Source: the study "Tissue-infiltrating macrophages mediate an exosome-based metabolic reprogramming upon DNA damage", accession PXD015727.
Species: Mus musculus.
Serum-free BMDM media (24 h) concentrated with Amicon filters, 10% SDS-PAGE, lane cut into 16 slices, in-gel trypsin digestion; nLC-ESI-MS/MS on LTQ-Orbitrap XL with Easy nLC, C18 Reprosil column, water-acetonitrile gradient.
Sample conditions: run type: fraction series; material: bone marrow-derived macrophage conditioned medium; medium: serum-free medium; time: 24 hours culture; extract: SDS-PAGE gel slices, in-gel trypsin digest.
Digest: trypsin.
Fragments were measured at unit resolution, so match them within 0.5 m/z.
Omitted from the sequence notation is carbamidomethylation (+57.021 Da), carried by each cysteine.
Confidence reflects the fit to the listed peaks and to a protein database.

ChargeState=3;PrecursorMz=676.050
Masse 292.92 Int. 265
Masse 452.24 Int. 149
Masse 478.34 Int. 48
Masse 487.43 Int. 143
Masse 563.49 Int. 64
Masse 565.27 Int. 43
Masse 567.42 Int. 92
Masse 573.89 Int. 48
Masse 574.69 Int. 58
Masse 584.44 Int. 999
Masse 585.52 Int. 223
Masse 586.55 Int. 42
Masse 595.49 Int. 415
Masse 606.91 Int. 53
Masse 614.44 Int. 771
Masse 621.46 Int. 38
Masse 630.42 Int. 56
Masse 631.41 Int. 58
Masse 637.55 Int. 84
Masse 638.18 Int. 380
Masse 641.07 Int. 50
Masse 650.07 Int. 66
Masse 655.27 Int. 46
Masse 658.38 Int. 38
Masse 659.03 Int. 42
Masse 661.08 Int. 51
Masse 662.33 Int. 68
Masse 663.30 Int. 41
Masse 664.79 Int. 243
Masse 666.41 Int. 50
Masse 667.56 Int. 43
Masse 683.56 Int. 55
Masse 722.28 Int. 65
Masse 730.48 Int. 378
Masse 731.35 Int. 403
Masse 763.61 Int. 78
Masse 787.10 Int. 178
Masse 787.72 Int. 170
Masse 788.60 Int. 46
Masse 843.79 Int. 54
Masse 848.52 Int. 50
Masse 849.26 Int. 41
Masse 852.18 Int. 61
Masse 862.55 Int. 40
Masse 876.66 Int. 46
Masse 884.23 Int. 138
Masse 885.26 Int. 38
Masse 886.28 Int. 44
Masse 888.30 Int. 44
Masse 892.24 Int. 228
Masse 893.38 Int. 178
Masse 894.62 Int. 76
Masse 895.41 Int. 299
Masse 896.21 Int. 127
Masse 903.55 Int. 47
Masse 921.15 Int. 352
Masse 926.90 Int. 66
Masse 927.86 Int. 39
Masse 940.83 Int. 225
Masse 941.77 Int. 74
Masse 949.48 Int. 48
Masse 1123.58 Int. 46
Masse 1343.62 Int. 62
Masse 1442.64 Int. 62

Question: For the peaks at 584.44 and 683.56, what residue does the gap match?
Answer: It works out to 99.12, which fits valine (V) (residue mass 99.07).

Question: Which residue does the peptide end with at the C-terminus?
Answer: Arginine [R].

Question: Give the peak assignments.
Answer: y5++ (292.92) | y8++ (452.24) | y4+ (487.43) | b6+ (567.42) | y10++ (573.89) | y5+ (584.44) | y5+ 13C (585.52) | y16+++ (595.49) | y17+++ (614.44) | y11++ (630.42) | y18+++ (638.18) | y6-NH3+ (666.41) | y6+ (683.56) | y13++ (730.48) | y14++ (787.10) | y15++ (843.79) | b9-H2O+ (862.55) | y16++ (892.24) | y8+ (903.55) | b11+ (1123.58) | b13+ (1343.62)

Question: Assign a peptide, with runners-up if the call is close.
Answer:
#1 DAGPLLISLKDGYVPPKSR: almost certain, 99%

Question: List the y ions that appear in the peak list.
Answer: y4, y5, y6, y8, y10, y11, y13, y14, y15, y16, y17 and y18.

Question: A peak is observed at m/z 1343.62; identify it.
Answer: What appears at m/z 1343.62 is b13+, namely the first 13 residues (DAGPLLISLKDGY), charge 1+.

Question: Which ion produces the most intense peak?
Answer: m/z 584.44 is assigned as y5+, that is, the last 5 residues (PPKSR), charge 1+.

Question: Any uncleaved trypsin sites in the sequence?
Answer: Cleavage did not occur after K10 and K17; the total is 2.